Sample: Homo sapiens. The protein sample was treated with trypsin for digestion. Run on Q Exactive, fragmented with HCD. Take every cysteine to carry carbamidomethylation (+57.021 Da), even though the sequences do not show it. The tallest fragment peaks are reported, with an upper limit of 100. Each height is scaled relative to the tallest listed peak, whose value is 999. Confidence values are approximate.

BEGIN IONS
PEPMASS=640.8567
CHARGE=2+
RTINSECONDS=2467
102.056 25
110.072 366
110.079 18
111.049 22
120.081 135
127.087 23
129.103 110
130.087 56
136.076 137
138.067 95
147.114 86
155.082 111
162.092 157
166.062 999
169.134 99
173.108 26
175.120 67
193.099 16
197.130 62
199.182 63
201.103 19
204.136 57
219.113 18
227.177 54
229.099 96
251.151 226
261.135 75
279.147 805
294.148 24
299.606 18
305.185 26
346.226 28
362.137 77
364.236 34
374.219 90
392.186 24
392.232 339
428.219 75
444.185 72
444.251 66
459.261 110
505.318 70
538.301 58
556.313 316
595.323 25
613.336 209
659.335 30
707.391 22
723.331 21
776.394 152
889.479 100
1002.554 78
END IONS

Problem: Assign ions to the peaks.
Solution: b1+ at 166.06, b2+ at 279.15, H immonium at 110.07, b3+ at 392.23, y6+ at 556.31, a2+ at 251.15, y7+ at 613.34, y8+ at 776.39, Y immonium at 136.08, internal GP at 155.08, y5+ at 459.26, y1-H2O+ at 129.10, y9+ at 889.48, a1+ at 138.07, b3-H2O+ at 374.22, y1+ at 147.11, b2-H2O+ at 261.14, b4+ at 505.32, internal IL-CO at 199.18, y6-H2O+ at 538.30, y2+ at 204.14, y1-NH3+ at 130.09, internal IL at 227.18, a3+ at 364.24, y3+ at 305.19, y7-H2O+ at 595.32, internal GP-CO at 127.09, b6-H2O+ at 707.39

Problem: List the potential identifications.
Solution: (fo)-HILLYGPPGTGK
ID confidence: 90%

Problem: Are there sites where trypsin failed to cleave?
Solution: Count: 0.

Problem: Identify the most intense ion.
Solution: The annotation at m/z 166.062 is b1+, which stands for the first residue (H), charge 1+.

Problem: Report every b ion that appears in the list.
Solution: b1, b2, b3 and b4.

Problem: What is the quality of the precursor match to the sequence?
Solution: From the calculated m/z, 640.8535, an error of +5.0 ppm follows.